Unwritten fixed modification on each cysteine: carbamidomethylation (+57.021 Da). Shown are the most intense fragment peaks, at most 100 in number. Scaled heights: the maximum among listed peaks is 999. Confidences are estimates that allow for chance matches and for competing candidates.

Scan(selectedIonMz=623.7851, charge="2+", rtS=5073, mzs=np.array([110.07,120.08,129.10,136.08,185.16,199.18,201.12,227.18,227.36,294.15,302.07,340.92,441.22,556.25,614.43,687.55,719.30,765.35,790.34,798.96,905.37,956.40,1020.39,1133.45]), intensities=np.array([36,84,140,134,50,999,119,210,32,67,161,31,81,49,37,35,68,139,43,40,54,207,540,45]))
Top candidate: LIDDAYDFM[+15.9949]K
ID confidence: secure
Also possible: none
Mods: oxidation on M9
Chemical formula: C56H83N11O19S
Calculated mass: 1245.5587 Da
Protein's organism: Liquorilactobacillus hordei
Neutral mass: 1245.556 Da
Peaks accounted for:
y2 294.15
y3 441.22
y4 556.25
y5 719.30
y6 790.34
y7 905.37
y8 1020.39
b2 227.18
y1-H2O 129.10
y8-CH4SO 956.40
a2 199.18
imm(F) 120.08
imm(Y) 136.08

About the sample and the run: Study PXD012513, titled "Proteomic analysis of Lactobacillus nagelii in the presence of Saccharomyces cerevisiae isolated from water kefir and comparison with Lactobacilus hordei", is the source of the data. Conditions of this sample: organism: Liquorilactobacillus hordei; strain: TMW 1.1822; material: whole culture cells; treatment: none (single culture); time: 10 hour; medium: water kefir medium. The digesting enzyme was trypsin. Acquisition: HCD on Q Exactive HF.